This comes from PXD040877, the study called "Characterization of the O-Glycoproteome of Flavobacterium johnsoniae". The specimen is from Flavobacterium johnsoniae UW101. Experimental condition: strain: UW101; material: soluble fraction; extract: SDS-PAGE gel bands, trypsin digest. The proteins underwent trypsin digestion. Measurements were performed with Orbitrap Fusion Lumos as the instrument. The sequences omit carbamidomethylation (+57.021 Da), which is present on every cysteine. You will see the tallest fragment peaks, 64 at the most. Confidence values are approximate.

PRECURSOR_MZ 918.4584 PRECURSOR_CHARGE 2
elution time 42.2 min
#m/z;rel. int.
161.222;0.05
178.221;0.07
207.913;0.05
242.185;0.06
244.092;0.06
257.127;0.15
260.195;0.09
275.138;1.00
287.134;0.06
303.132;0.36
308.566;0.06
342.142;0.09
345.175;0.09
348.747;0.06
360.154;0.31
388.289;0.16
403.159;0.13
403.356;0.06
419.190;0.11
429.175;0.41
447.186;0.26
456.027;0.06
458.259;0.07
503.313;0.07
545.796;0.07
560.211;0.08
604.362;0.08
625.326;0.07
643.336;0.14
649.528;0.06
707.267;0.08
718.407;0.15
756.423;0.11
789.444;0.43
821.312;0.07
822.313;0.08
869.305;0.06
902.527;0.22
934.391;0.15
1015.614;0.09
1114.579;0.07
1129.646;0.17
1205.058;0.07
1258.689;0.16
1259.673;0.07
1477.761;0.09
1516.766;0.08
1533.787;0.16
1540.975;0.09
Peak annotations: 260.195 is y(2) +LK, 388.289 is y(3) +K, 503.313 is y(4) +D, 604.362 is y(5) +T, 718.407 is y(6) +N, 789.444 is y(7) +A, 902.527 is y(8) +L, 1015.614 is y(9) +L, 1129.646 is y(10) +N, 1258.689 is y(11) +E, 1533.787 is y(14) +GSM, 303.132 is b(2) +(+26.02)-EF, 360.154 is b(3) +G, 447.186 is b(4) +S, 707.267 is b(6) +ME, 821.312 is b(7) +N, 934.391 is b(8) +L, 242.185 is y(2)-H2O, 1516.766 is y(14)-NH3, 342.142 is b(3)-H2O, 429.175 is b(4)-H2O, 560.211 is b(5)-H2O, 275.138 is a(2), 419.190 is a(4), 244.092 is EN internal, 287.134 is ANT internal, 345.175 is TDK internal, 458.259 is TDKL internal
Shortlist:
1. (+26.02)-EFGSMENLLANTDKLK [very likely]
Modifications: an acetaldehyde adduct on the N-terminus
Precursor mass error: -6.1 ppm
Bonds covered: 13 of 15
Protein match: DNA polymerase I (polA, A5FJH6)
Organism: Flavobacterium johnsoniae
Neutral mass: 1834.902 Da